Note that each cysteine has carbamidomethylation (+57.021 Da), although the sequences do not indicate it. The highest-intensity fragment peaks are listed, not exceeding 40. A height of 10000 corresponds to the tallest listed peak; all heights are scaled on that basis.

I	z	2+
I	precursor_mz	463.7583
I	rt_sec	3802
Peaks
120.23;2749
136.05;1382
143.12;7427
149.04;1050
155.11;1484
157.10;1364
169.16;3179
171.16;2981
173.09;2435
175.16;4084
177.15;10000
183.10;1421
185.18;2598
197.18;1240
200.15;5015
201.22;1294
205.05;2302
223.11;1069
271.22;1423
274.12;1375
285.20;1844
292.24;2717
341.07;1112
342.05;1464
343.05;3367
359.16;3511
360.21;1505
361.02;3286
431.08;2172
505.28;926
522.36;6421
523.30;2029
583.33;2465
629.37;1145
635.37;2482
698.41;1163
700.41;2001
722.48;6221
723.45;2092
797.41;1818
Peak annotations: y1 = 175.16, y3 = 359.16, y4 = 522.36, y5 = 635.37, y6 = 722.48, b2 = 205.05, b3 = 292.24, y1-H2O = 157.10, y2-NH3 = 271.22, y4-NH3 = 505.28, b3-H2O = 274.12, a2 = 177.15, imm. F = 120.23, imm. Y = 136.05, y4 13C = 523.30, y6 13C = 723.45
Potential peptides: {"GFSLYAIR": "almost certain"}
Modified residues: none
Calculated monoisotopic mass: 925.5022 Da
Matched intensity: 48%
Backbone bonds with an ion: 5 of 7
From protein: Pyruvate dehydrogenase [ubiquinone] (poxB, A0QZB5)
Position in protein: 545-552
Taxon: Mycolicibacterium smegmatis
Stretches of unproven order: G1-F2, A6-I7

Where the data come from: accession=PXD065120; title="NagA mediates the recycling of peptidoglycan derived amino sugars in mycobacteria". Sample source (organism): Mycolicibacterium smegmatis. Proteolytic enzyme: trypsin. The data come from Orbitrap Fusion. Fragments were measured at unit resolution, so match them within 0.5 m/z.